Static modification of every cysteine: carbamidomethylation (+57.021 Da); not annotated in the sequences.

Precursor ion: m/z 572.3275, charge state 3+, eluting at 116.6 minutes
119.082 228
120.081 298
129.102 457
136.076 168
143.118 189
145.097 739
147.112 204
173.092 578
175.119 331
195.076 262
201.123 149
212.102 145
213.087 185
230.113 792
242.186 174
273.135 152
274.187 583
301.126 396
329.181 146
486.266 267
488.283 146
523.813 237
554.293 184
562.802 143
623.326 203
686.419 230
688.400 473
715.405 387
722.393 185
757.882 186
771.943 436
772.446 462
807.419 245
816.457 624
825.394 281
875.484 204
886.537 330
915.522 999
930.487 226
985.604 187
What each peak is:
mz,ion
145.10,a2
173.09,b2
772.45,y14 2+ M+1
129.10,y1-H2O
771.94,y14 2+
715.41,y13 2+
886.54,y8
686.42,y6
930.49,b9
147.11,y1
985.60,y9
242.19,y2-H2O
First choice: TALSNDKVTVQVQALK
ID confidence: 90%
Other candidates: nothing close
Modifications: none
Error: -1.1 ppm
Explained intensity: 34%
Bonds covered: 7 of 15
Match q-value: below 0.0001
Another precursor seems to contribute: TQVQSLLAER/2 at m/z 572.82, with y1 175.12, b2 230.11, b3 329.18, y4 488.28, y6 688.40, y7 816.46, y8 915.52

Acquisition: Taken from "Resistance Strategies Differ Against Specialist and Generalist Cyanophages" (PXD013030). Conditions of this sample: organism: Synechococcus; treatment: cyanophage infection. Digestion: trypsin. Instrument: Q Exactive; fragmentation: HCD.